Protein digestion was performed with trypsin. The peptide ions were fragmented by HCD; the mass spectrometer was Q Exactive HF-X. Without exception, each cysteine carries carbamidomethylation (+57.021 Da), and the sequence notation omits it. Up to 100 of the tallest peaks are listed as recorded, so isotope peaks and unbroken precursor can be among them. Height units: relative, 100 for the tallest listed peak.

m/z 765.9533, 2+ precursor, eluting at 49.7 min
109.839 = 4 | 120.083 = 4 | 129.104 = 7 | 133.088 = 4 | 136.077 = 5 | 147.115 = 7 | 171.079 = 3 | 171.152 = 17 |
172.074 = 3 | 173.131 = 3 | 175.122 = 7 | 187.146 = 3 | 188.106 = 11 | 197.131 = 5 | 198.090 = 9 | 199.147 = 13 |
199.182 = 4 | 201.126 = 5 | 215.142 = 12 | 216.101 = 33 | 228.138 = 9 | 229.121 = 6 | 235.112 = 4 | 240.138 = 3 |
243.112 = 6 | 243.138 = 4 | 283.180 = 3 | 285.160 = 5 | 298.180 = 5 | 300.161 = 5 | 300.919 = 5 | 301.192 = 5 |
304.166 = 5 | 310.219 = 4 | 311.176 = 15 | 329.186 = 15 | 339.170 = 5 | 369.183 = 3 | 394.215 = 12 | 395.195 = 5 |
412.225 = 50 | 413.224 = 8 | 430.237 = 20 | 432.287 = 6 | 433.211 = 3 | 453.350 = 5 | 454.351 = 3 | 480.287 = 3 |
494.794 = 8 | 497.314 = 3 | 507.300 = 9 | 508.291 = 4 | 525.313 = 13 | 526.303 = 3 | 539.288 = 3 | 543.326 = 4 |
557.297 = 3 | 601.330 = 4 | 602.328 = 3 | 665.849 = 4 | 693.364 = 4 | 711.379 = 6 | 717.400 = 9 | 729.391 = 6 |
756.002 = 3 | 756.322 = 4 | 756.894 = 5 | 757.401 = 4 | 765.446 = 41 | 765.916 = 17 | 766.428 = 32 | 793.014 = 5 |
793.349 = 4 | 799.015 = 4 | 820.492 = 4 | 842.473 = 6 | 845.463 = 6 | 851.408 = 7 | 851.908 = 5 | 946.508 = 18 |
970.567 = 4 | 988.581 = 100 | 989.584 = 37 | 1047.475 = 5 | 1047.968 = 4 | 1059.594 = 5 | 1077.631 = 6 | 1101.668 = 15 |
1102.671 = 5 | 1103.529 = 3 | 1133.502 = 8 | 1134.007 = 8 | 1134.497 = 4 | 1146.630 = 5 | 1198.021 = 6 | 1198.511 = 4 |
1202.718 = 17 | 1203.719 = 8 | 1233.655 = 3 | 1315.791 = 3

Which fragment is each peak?
129.104 y1-H2O; 147.115 y1; 173.131 internal-TV-CO; 187.146 internal-TL-CO; 188.106 a2; 197.131 internal-TL-H2O; 198.090 b2-H2O; 201.126 internal-TV; 215.142 internal-TL; 216.101 b2; 301.192 a3; 311.176 b3-H2O; 329.186 b3; 412.225 b4-H2O; 413.224 b4-H2O M+1; 430.237 b4; 432.287 y4; 494.794 y10++; 525.313 b5-H2O; 543.326 b5; 557.297 internal-PASTTV; 820.492 y8; 970.567 y10-H2O; 988.581 y10; 989.584 y10 M+1; 1101.668 y11; 1102.671 y11 M+1; 1202.718 y12; 1203.719 y12 M+1; 1315.791 y13

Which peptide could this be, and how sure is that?
NTLTLPASTTVTAIK
Reliability: 99%

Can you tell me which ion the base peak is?
m/z 988.581 is assigned as y10, that is, the last 10 residues (PASTTVTAIK), charge 1+.

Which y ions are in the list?
y1, y4, y8, y10, y11, y12 and y13.

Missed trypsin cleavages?
It has none.